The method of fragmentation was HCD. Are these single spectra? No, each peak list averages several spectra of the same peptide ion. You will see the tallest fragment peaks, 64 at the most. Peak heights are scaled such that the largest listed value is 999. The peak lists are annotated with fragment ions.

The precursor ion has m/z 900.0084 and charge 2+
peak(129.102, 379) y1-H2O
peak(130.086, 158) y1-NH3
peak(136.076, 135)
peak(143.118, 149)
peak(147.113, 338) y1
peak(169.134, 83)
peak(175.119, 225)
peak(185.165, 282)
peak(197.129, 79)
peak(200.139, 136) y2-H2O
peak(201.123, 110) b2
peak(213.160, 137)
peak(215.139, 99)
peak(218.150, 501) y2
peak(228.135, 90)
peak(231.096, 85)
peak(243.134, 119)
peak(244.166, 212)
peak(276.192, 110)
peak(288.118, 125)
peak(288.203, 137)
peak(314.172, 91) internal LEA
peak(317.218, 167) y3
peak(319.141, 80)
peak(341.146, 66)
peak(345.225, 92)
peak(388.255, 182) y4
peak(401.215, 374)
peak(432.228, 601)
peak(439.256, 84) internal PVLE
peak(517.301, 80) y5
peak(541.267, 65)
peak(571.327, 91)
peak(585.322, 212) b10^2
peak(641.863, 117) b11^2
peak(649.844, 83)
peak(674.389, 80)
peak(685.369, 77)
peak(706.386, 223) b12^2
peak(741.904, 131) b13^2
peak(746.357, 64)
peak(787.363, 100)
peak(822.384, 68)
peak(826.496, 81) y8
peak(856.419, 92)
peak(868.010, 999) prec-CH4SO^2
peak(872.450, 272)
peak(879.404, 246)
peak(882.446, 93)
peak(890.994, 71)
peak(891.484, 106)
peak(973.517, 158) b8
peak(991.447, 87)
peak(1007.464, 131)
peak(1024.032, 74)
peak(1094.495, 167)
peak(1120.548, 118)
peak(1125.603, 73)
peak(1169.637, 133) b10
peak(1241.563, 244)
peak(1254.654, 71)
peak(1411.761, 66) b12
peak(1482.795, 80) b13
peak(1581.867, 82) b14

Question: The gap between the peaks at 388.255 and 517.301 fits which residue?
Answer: Difference 129.046, in line with glutamate (E) (residue mass 129.043).

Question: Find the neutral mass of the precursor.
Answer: 1798.002 Da, from (m/z − 1.00728) × 2.

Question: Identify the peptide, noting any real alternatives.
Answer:
1. ISNIREM[+15.9949]LPVLEAVAK - 99%

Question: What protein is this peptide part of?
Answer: Chaperonin GroEL (groEL, P0A6F5), residues 227 to 242.

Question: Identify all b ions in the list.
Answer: b2, b8, b10, b11, b12, b13 and b14.